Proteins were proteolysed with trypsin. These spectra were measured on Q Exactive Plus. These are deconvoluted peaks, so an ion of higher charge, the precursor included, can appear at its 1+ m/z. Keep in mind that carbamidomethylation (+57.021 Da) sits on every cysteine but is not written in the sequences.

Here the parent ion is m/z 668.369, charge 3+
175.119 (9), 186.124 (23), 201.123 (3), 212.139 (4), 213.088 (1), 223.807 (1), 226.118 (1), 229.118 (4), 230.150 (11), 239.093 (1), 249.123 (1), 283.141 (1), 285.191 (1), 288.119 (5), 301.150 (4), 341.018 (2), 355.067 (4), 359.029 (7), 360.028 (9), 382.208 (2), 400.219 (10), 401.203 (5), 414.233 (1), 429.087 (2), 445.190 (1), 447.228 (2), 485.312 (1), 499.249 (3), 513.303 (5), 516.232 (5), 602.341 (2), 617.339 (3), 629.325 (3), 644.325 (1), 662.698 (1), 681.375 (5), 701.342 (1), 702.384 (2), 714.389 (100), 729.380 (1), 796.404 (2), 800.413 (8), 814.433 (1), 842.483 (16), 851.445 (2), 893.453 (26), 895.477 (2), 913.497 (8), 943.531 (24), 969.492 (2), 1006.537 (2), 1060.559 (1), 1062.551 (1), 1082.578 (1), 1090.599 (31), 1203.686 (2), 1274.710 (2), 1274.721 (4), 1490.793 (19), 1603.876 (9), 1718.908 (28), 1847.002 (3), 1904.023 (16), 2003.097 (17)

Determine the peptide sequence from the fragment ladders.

Precursor m/z 668.369, charge 3+, neutral mass 2002.085 Da.

y fragments, read from the C-terminus, starting with one water and one proton (19.018):
y1 175.119: +156.101 = R
y(n) 617.339: +442.220 = a gap of unknown composition
y(n) 714.389: +97.050 = P
y(n) 842.483: +128.094 = K
y(n) 943.531: +101.048 = T
y(n) 1090.599: +147.068 = F
y(n) 1203.686: +113.087 = L/I
y(n) 1274.721: +71.035 = A
y(n) 1490.793: +216.072 = maybe D + T, or E + S; order not shown
y(n) 1603.876: +113.083 = L/I
y(n) 1718.908: +115.032 = D
y(n) 1847.002: +128.094 = K
y(n) 1904.023: +57.021 = G
Delta (MH+ - last y): 99.07 = V

b series, reading in from the N-terminus, initial value a proton (1.007):
b(n) 285.191: +284.184 = maybe K + R; order not shown
b(n) 400.219: +115.028 = D
b(n) 513.303: +113.084 = L/I
b(n) 729.380: +216.077 = maybe D + T, or E + S; order not shown
b(n) 800.413: +71.033 = A
b(n) 913.497: +113.084 = L/I
b(n) 1060.559: +147.062 = F

Together the steps give VGKDL<gap 216.077>ALFTKP<gap 442.220>R, with each open stretch written as its mass. Each L may be isoleucine.

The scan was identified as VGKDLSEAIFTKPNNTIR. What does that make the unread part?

Gap 216.077 -> SE (216.075)
Gap 442.220 -> NNTI (442.218)
Calculated mass 2002.085 Da; observed 2002.085 Da.

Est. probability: 0.99
Peak identities:
| m/z | ion |
|---|---|
| 175.119 | y1 |
| 186.124 | y3-H2O^2 |
| 201.123 | internal LS |
| 212.139 | internal TK-H2O |
| 229.118 | internal DL |
| 230.150 | internal TK |
| 249.123 | internal FT |
| 285.191 | b3 |
| 288.119 | internal SEA |
| 301.150 | internal GKD |
| 382.208 | b4-H2O |
| 400.219 | b4 |
| 401.203 | internal LSEA |
| 414.233 | internal GKDL |
| 445.190 | internal DLSE |
| 513.303 | b5 |
| 602.341 | y10^2 |
| 617.339 | y5 |
| 662.698 | parent-NH3^3 |
| 702.384 | y12^2 |
| 714.389 | y6 |
| 729.380 | b7 |
| 800.413 | b8 |
| 842.483 | y7 |
| 851.445 | y15-NH3^2 |
| 913.497 | b9 |
| 943.531 | y8 |
| 1060.559 | b10 |
| 1090.599 | y9 |
| 1203.686 | y10 |
| 1274.721 | y11 |
| 1490.793 | y13 |
| 1603.876 | y14 |
| 1718.908 | y15 |
| 1847.002 | y16 |
| 1904.023 | y17 |
| 2003.097 | parent |